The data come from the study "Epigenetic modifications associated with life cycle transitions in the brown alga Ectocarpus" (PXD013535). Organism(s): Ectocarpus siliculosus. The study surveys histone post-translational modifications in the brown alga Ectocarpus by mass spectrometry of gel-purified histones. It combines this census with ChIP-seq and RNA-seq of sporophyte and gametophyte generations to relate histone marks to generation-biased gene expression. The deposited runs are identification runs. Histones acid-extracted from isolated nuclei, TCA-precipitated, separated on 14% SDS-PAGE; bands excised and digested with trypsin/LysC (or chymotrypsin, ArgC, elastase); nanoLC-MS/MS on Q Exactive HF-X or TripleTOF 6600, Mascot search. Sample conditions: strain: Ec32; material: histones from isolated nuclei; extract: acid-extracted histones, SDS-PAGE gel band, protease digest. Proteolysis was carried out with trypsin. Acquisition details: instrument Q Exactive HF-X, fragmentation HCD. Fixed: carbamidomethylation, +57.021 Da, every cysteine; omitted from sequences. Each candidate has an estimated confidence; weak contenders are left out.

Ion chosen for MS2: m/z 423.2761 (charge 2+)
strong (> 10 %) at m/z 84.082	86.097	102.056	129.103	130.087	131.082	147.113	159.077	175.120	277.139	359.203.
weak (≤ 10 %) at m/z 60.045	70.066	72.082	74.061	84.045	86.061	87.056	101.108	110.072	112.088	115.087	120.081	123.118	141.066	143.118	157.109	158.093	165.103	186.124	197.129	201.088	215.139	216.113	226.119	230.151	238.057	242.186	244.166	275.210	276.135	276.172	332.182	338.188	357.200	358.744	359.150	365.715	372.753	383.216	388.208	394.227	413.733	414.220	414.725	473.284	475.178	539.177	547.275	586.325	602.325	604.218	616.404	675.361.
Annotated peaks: Imm-V at 72.082, a1 at 74.061, Imm-E-H2O at 84.045, Imm-K-NH3 at 84.082, Imm-L/I at 86.097, Imm-K at 101.108, Imm-E at 102.056, y1-H2O at 129.103, y1-NH3 at 130.087, y1 at 147.113, b2 at 230.151, y2 at 275.210, y6^2+ at 372.753, y5 at 616.404
Match: TKEVLKK [probable]
Modifications: none | Calculated monoisotopic mass: 844.5382 Da | Error: -0.7 ppm | Matched intensity: 41% | Bonds covered: 4 of 6 | Source protein: CbbX (cbbX, D1J7C8) | Protein positions: 129-135 | Protein's organism: Ectocarpus siliculosus